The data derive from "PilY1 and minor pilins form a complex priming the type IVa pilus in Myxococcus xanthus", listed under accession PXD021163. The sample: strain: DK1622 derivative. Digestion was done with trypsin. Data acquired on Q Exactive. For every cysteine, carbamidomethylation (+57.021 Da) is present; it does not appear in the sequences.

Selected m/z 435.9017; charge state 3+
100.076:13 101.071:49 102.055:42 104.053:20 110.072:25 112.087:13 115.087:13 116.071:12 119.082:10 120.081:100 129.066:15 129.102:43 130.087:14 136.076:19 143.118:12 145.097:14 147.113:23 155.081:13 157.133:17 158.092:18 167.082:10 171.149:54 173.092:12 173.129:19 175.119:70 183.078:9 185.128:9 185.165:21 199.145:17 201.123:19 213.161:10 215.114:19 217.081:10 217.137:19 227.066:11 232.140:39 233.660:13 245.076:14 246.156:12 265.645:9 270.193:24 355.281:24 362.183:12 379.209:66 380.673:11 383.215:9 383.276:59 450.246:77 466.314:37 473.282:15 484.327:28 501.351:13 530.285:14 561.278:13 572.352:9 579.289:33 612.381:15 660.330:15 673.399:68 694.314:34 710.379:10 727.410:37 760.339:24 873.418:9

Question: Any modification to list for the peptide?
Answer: No, none.

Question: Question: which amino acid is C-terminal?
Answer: Arginine, written R.

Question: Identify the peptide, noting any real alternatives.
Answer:
* RLITQDEAFGR (confident)

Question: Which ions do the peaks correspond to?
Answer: y1 at 175.119, y2 at 232.140, y3 at 379.209, y4 at 450.246, y5 at 579.289, y6 at 694.314, b2 at 270.193, b3 at 383.276, b4 at 484.327, b5 at 612.381, b6 at 727.410, y1-NH3 at 158.092, y2-NH3 at 215.114, y3-NH3 at 362.183, y5-H2O at 561.278, b4-H2O at 466.314, b4-H2O(2+) at 233.660, b6-NH3 at 710.379, a3 at 355.281, internal DE-CO at 217.081, internal DE-H2O at 227.066, internal DE at 245.076, imm(Q) at 101.071, imm(E) at 102.055, imm(R-NH3) at 112.087, imm(F) at 120.081

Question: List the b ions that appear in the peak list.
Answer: b2, b3, b4, b5 and b6.